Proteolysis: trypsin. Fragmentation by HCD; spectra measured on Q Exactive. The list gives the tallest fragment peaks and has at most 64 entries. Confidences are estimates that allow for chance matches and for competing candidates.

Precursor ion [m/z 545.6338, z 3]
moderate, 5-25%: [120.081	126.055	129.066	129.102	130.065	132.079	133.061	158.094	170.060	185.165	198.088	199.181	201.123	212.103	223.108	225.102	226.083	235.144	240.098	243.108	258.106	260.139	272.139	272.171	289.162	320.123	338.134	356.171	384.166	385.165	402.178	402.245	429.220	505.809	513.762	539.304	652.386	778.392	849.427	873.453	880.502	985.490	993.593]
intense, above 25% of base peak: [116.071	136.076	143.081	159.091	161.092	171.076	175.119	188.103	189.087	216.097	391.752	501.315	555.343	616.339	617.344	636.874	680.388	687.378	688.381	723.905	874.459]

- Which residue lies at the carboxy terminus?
  That is arginine (R).

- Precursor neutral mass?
  Using (m/z − 1.00728) × 3, the mass is 1633.880 Da.

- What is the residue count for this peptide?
  14 amino acid residues.

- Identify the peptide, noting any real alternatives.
  * STSSYVLDLIQRPR - 0.99

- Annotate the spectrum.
  136.076 [immonium Y], 158.094 [y1-NH3], 161.092 [a2], 171.076 [b2-H2O], 175.119 [y1], 189.087 [b2], 258.106 [b3-H2O], 272.171 [y2], 320.123 [internal SSY-H2O], 338.134 [internal SSY], 391.752 [y6++], 505.809 [y8++], 539.304 [y4-NH3], 555.343 [y9++], 636.874 [y10++], 652.386 [y5-NH3], 680.388 [y11++], 723.905 [y12++], 880.502 [y7-NH3]

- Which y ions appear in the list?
  y1, y2, y6, y8, y9, y10, y11 and y12.

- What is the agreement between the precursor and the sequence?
  The calculated m/z is 545.6335, so the error is +0.5 ppm.

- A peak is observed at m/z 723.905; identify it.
  The peak at m/z 723.905 comes from y12++, that is, the last 12 residues (SSYVLDLIQRPR), charge 2+.